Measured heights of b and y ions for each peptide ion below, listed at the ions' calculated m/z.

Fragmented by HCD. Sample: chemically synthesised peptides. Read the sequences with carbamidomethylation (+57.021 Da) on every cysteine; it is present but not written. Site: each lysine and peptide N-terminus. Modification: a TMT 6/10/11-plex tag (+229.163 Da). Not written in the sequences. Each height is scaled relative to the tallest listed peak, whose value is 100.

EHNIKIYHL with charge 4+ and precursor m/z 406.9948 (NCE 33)
> (360.890,100) "b5³⁺"
> (305.661,59) "b3²⁺"
> (359.213,54) "b1"
> (496.272,42) "b2"
> (269.161,35) "y2"
> (248.639,31) "b2²⁺"
> (540.832,30) "b5²⁺"
> (398.585,22) "b6³⁺"
> (597.374,20) "b6²⁺"
> (451.787,14) "y5²⁺"
> (610.315,13) "b3"
> (678.906,13) "b7²⁺"
> (132.102,12) "y1"
> (362.203,10) "b4²⁺"
> (432.224,8) "y3"
> (508.329,8) "y6²⁺"
> (565.350,6) "y7²⁺"
> (545.308,5) "y4"
> (452.940,2) "b7³⁺"

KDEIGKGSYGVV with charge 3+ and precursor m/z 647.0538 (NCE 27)
> (351.731,100) "b2²⁺"
> (416.252,32) "b3²⁺"
> (472.794,22) "b4²⁺"
> (1237.699,14) "y10"
> (294.218,8) "b1²⁺"
> (679.934,8) "b6²⁺"
> (862.003,8) "b10²⁺"
> (995.572,8) "y8"
> (118.086,5) "y1"
> (501.305,5) "b5²⁺"
> (751.961,5) "b8²⁺"
> (833.493,5) "b9²⁺"
> (911.538,5) "b11²⁺"
> (1108.656,5) "y9"
> (217.155,3) "y2"
> (708.445,3) "b7²⁺"

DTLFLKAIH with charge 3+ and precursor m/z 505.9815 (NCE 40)
> (156.077,100) "y1"
> (588.873,100) "b6²⁺"
> (624.392,59) "b7²⁺"
> (559.329,31) "b3"
> (706.397,24) "b4"
> (446.245,18) "b2"
> (345.197,8) "b1"
> (680.934,8) "b8²⁺"
> (269.161,7) "y2"
> (819.481,6) "b5"
> (697.456,3) "y4"
> (340.198,2) "y3"